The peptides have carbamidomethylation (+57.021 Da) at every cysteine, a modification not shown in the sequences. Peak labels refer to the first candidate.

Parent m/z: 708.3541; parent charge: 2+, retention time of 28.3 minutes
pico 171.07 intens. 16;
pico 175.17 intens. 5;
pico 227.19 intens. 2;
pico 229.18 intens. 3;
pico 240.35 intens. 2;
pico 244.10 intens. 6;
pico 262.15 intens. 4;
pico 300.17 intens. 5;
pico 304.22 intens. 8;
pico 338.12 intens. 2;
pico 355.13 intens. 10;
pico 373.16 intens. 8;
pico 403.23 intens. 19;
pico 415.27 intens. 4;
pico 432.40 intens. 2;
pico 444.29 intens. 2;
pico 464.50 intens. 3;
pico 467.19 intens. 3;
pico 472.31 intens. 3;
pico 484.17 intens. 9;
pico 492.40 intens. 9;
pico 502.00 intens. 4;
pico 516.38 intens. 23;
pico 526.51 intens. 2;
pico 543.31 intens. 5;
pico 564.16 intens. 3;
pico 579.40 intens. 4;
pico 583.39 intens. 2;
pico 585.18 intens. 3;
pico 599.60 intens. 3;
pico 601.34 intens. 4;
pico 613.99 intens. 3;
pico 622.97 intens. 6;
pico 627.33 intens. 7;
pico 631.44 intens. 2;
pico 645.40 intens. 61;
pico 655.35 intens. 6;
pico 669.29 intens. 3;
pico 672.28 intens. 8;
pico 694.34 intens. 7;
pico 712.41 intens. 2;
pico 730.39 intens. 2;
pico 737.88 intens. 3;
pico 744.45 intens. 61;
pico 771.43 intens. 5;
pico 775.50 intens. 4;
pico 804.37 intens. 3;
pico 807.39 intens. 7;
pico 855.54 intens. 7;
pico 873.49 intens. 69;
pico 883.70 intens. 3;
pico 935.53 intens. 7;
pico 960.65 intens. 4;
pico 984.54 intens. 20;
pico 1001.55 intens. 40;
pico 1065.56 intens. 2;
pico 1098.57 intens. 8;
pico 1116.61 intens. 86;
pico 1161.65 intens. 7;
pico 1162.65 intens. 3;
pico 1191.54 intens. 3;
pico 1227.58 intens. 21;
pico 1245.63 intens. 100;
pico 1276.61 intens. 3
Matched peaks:
1245.63 → y10
1116.61 → y9
873.49 → y7
645.40 → y5
744.45 → y6
1001.55 → y8
516.38 → y4
1227.58 → y10-H2O
984.54 → y8-NH3
403.23 → y3
171.07 → b2
492.40 → y8-H2O^2
373.16 → y6^2
1098.57 → y9-H2O
304.22 → y2
672.28 → b6
855.54 → y7-H2O
627.33 → y5-H2O
655.35 → b6-NH3
300.17 → b3
175.17 → y1
771.43 → b7
543.31 → b5
415.27 → b4
ID: AVEDQEVEIVER, very strong
PTMs: none
Chemical formula: C59H98N16O24
Monoisotopic mass: 1414.6940 Da
Intensity explained: 80%
Backbone bonds with an ion: 10 of 11

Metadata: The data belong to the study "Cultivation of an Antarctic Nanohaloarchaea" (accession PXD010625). Recorded for this sample: run type: fraction series; organism: Candidatus Nanohaloarchaeum antarcticus with Halorubrum lacusprofundi (enrichment co-culture); material: cells (whole cell protein extract); extract: SDS-PAGE gel slice, in-gel trypsin digest; fraction: gel slice 52-95 kDa. Protease used: trypsin. These spectra were measured on Orbitrap Fusion Lumos. Low-resolution MS/MS; allow 0.5 m/z on fragment masses.